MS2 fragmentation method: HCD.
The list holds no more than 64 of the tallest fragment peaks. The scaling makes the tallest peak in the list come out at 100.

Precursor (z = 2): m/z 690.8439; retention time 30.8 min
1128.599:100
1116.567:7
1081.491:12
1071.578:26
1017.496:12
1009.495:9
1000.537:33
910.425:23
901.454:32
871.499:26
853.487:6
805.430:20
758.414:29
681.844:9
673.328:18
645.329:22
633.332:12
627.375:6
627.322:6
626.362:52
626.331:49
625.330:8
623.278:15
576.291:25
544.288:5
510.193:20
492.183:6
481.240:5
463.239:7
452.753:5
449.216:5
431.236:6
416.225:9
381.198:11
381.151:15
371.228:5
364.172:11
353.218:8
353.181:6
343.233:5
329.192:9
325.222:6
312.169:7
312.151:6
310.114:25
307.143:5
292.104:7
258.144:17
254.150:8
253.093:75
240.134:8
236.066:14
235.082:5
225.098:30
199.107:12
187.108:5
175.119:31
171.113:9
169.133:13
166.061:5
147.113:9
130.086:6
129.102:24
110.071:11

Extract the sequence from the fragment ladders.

With m/z 690.8439 and charge 2+, the precursor has a neutral mass of 1379.673 Da.

Here is the y series, read from the C-terminus and starting from water plus a proton (19.018):
y1 175.119: +156.101 = R
y3 329.192: +154.073 = a gap consistent with G + P
y4 416.225: +87.033 = S
y5 544.288: +128.063 = Q
y6 645.329: +101.041 = T
y7 758.414: +113.085 = L/I
y8 871.499: +113.085 = L/I
y9 1000.537: +129.038 = E
y10 1071.578: +71.041 = A
y11 1128.599: +57.021 = G
From the final y ion to the full peptide (MH+): 252.08 = a gap consistent with D + H

From the N-terminus, the b series, with one proton (1.007) as its origin:
b2 253.093: +252.086 = a gap consistent with D + H
b3 310.114: +57.021 = G
b4 381.151: +71.037 = A
b5 510.193: +129.042 = E
b6 623.278: +113.085 = L/I

So far the sequence reads (252.086 Da)GAELLTQS(154.073 Da)R, with masses in place of the unread parts. Each L may be isoleucine.

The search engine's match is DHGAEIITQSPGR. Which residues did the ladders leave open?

DH weighs 252.086, for the gap of 252.086.
PG weighs 154.074, for the gap of 154.073.
Its calculated mass is 1379.679 Da, and the precursor gives 1379.673.

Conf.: 0.90
Peak annotations: 175.119 y1, 329.192 y3, 416.225 y4, 544.288 y5, 645.329 y6, 758.414 y7, 871.499 y8, 1000.537 y9, 1071.578 y10, 1128.599 y11, 633.332 y12 2+, 253.093 b2, 310.114 b3, 381.151 b4, 510.193 b5, 623.278 b6, 312.169 y3-NH3, 627.322 y6-H2O, 853.487 y8-H2O, 235.082 b2-H2O, 292.104 b3-H2O, 492.183 b5-H2O, 225.098 a2, 681.844 p-H2O 2+, 110.071 immonium H